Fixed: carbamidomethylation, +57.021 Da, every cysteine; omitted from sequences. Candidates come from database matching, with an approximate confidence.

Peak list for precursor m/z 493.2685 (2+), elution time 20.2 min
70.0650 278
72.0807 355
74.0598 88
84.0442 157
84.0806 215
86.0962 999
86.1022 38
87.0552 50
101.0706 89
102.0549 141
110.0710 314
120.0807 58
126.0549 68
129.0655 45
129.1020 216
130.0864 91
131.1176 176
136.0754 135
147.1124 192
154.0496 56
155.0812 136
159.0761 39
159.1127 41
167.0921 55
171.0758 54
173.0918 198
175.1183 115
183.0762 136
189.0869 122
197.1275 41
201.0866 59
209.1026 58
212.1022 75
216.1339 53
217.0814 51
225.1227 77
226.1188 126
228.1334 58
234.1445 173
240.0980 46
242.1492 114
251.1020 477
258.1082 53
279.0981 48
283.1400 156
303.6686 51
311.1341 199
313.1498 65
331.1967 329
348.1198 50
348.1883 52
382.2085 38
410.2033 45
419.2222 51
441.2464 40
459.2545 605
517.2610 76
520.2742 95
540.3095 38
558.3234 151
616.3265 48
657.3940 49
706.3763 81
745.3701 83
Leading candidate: EAGAVVPQSK (high)
Calculated mass: 984.5240 Da
Precursor mass error: -1.6 ppm
Backbone bonds with an ion: 7 of 9
Annotation: 147.1124 -> y1 | 234.1445 -> y2 | 459.2545 -> y4 | 558.3234 -> y5 | 657.3940 -> y6 | 201.0866 -> b2 | 258.1082 -> b3 | 129.1020 -> y1-18 | 130.0864 -> y1-17 | 216.1339 -> y2-18 | 441.2464 -> y4-18 | 540.3095 -> y5-18 | 183.0762 -> b2-18 | 240.0980 -> b3-18 | 311.1341 -> b4-18 | 410.2033 -> b5-18 | 102.0549 -> a1 | 173.0918 -> a2 | 228.1334 -> GAV internal | 313.1498 -> PQS internal | 70.0650 -> imm. P | 72.0807 -> imm. V | 84.0442 -> imm. E-18 | 84.0806 -> imm. K-17 | 101.0706 -> imm. Q
Likely also present: DYSVTANSK (2+), giving 279.0981 -> b2 | 348.1883 -> y3 | 419.2222 -> y4 | 520.2742 -> y5 | 706.3763 -> y7

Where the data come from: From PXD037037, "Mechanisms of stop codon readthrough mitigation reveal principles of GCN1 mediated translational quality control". Organisms in this study: Caenorhabditis elegans and Homo sapiens. The digesting enzyme was trypsin. Instrument: Q Exactive HF (fragmentation by HCD).